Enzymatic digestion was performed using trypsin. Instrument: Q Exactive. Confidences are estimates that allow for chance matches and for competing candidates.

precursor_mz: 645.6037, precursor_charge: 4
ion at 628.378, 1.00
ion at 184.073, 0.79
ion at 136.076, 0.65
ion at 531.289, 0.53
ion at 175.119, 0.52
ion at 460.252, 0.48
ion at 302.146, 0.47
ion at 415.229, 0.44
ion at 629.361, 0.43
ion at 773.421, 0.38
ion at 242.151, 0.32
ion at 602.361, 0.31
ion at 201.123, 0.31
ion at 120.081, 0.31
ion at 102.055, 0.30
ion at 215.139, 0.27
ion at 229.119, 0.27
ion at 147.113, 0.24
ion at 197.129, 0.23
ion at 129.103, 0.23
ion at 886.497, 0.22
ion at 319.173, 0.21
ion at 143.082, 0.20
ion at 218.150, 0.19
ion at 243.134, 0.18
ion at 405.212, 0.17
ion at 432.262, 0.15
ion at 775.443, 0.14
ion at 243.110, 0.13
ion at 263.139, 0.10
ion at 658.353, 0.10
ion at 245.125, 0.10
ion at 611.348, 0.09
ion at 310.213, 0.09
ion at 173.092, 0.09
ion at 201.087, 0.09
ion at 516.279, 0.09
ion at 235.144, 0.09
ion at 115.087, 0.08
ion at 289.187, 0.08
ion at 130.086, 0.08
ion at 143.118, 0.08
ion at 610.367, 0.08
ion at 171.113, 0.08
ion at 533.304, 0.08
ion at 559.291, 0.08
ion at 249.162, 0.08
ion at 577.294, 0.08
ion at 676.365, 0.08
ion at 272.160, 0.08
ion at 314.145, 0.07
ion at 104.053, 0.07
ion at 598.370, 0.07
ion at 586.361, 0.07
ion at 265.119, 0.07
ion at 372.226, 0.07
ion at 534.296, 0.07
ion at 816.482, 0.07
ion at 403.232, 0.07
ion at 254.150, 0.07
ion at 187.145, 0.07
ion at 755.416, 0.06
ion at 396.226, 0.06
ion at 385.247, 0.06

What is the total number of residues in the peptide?
It has 25 residues.

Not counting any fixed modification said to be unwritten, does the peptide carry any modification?
No, none.

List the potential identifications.
AAVYVTAVLEYLTAEVLELAGNAAK (very strong, 99%)

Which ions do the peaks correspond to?
102.055 [immonium E], 115.087 [a(2)], 129.103 [y(1)-H2O], 130.086 [y(1)-NH3], 136.076 [immonium Y], 143.082 [b(2)], 147.113 [y(1)], 201.123 [y(2)-NH3], 218.150 [y(2)], 242.151 [b(3)], 243.110 [internal AGN], 272.160 [y(3)-NH3], 289.187 [y(3)], 314.145 [internal AGNA], 385.247 [internal TAVL], 403.232 [y(4)], 405.212 [b(4)], 460.252 [y(5)], 531.289 [y(6)], 658.353 [b(7)-H2O], 676.365 [b(7)], 755.416 [y(8)-H2O], 773.421 [y(8)], 775.443 [b(8)], 886.497 [y(9)]

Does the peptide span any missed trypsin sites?
No site was missed.

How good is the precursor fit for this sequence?
Computed m/z 645.6046, giving -1.4 ppm error.

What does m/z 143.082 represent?
m/z 143.082 represents b(2), namely the first 2 residues (AA), charge 1+.